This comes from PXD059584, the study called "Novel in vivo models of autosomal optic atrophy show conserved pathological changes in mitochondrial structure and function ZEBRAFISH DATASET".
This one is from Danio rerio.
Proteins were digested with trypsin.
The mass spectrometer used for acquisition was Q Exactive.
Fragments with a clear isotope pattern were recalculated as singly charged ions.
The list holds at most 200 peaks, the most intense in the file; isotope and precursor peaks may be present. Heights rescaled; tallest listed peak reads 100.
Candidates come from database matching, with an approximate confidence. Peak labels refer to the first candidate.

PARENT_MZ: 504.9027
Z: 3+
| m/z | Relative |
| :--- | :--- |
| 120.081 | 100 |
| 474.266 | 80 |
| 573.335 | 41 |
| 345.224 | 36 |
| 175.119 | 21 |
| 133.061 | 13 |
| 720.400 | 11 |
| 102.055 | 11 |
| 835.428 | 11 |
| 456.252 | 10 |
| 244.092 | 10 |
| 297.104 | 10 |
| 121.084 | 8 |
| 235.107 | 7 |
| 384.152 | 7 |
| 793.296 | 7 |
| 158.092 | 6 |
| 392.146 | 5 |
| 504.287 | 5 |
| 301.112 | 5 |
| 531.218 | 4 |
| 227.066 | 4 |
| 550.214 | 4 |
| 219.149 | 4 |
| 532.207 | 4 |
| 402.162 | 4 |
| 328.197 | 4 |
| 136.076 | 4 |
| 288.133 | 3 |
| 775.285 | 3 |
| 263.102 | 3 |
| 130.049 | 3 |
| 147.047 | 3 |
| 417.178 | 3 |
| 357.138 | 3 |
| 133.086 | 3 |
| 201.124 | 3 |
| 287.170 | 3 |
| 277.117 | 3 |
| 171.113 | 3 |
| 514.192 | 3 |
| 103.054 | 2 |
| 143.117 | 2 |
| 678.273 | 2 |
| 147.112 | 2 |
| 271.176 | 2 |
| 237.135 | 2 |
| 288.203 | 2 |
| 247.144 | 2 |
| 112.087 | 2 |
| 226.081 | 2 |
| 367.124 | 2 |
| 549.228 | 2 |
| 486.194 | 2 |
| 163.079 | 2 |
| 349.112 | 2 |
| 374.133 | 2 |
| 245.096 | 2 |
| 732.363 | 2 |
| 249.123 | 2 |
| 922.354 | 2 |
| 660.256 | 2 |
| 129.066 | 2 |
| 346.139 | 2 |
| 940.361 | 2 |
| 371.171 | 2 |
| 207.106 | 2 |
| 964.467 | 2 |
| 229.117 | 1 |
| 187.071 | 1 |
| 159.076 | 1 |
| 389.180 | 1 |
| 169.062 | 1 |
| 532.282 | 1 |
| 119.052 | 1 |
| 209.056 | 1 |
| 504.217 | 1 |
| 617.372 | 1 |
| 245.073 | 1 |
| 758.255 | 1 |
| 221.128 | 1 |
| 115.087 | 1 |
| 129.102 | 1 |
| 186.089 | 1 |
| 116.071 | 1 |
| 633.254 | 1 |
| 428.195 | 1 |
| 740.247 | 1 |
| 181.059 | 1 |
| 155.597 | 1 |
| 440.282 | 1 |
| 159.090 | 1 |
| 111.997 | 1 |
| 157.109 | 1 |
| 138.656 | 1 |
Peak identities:
120.08 immonium F
474.27 y4
573.34 y5
345.22 y3
175.12 y1
720.40 y6
102.06 immonium E
835.43 y7
456.25 y4-18
244.09 b2
121.08 immonium F isotope
235.11 int. DF-28
384.15 b4-18
793.30 b7
158.09 y1-17
392.15 int. FED
301.11 b3
531.22 b5-18
227.07 b2-17
219.15 int. FV-28
532.21 b5-17
402.16 b4
328.20 y3-17
775.29 b7-18
263.10 int. DF
201.12 int. VE-28
287.17 y5^2
277.12 int. FE
171.11 int. GL
143.12 int. GL-28
678.27 b6
271.18 y2-17
288.20 y2
247.14 int. FV
112.09 immonium R-17
226.08 b2-18
549.23 b5
374.13 int. FED-18
245.10 b2 isotope
249.12 int. TF
922.35 b8-18
660.26 b6-18
940.36 b8
964.47 y8
229.12 int. VE
187.07 int. EG
159.08 int. GT
169.06 int. EG-18
221.13 int. TF-28
157.11 y1-18
Putative peptide: DQGTFEDFVEGLR
Confidence in the match: 99%
Modified residues: none | Precursor error: -2.0 ppm | Backbone bonds with an ion: 11 of 12 | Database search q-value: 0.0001 | Measured neutral mass: 1511.686 Da | Order taken from the database: D1-Q2